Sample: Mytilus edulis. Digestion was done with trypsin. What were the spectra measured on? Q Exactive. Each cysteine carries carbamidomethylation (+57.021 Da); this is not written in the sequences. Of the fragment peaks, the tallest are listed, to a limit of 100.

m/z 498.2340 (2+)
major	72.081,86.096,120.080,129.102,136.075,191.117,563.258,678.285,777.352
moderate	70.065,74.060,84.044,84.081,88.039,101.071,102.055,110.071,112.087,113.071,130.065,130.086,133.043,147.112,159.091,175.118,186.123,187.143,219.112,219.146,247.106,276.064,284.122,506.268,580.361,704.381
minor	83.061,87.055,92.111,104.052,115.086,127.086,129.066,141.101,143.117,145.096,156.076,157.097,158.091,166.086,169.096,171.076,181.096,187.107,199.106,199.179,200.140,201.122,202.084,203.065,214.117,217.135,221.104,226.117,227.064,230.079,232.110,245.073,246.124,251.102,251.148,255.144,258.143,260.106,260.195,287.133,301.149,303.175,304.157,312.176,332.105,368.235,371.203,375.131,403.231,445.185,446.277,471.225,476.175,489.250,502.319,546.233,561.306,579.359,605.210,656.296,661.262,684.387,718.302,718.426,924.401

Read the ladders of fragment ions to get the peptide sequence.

A neutral mass of 994.453 Da follows from the precursor at m/z 498.2340 with charge 2+.

Stepping through the y ions from the C-terminus, beginning from water plus a proton (19.018):
y1 175.118: +156.100 = R
y2 304.157: +129.039 = E
y3 403.231: +99.074 = V
y4 563.258: +160.027 = C(+57.02)
y5 678.285: +115.027 = D
y6 777.352: +99.067 = V
Last y -> MH+ (whole peptide): 218.11 = a gap that fits A + F (order open)

Result: (218.11 Da)VDCVER, incomplete where a mass is shown.

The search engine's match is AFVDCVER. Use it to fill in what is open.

218.11: AF, 218.106 by calculation
Total: 994.454 Da calculated, 994.453 Da from the precursor.

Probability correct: 99%
Annotated peaks: V immonium (72.081), E-H2O immonium (84.044), D immonium (88.039), E immonium (102.055), R-NH3 immonium (112.087), F immonium (120.080), C(cam) immonium (133.043), y1-NH3 (158.091), y1 (175.118), a2 (191.117), b2 (219.112), int. CV-CO (232.110), int. CV (260.106), int. DC (276.064), y2-NH3 (287.133), y2 (304.157), int. VDC (375.131), y3 (403.231), y4-NH3 (546.233), y4 (563.258), y5-NH3 (661.262), y5 (678.285), y6 (777.352)